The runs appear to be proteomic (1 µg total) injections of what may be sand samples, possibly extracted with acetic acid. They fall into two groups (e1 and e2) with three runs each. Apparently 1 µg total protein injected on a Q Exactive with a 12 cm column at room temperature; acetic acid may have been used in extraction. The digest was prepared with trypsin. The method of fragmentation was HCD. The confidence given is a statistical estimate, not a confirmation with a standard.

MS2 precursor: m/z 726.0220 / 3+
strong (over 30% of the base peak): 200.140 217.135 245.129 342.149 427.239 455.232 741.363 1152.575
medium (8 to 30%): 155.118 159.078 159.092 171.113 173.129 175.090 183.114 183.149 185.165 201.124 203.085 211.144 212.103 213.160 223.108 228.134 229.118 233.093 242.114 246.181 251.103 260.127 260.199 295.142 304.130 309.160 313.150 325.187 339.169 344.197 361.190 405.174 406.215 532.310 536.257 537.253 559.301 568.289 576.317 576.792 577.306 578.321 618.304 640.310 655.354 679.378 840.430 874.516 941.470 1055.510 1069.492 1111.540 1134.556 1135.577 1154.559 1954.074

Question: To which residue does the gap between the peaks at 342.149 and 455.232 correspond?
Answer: Delta = 113.083; match: leucine or isoleucine (L/I) (residue mass 113.084).

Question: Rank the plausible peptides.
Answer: (pyro)-QVMLYSATFPNTVTSFMQK
Reliability: almost certain, 99%

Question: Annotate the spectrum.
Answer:
| m/z | ion |
|---|---|
| 183.114 | a(2) |
| 242.114 | internal-SAT-H2O |
| 260.127 | internal-SAT |
| 295.142 | internal-PNT-H2O |
| 313.150 | internal-PNT |
| 342.149 | b(3) |
| 406.215 | y(3) |
| 427.239 | a(4) |
| 455.232 | b(4) |
| 536.257 | y(4)-NH3 |
| 576.792 | y(10)++ |
| 618.304 | b(5) |
| 640.310 | y(5) |
| 741.363 | y(6) |
| 840.430 | y(7) |
| 941.470 | y(8) |
| 1055.510 | y(9) |
| 1134.556 | y(10)-H2O |
| 1152.575 | y(10) |

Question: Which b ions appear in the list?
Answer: b3, b4 and b5.

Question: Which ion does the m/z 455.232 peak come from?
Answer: The ion observed at m/z 455.232 is b(4). It represents the first 4 residues (QVML), charge 1+.

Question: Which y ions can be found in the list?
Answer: y3, y5, y6, y7, y8, y9 and y10.

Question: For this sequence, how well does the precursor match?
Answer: +2.8 ppm, based on a calculated m/z of 726.0200.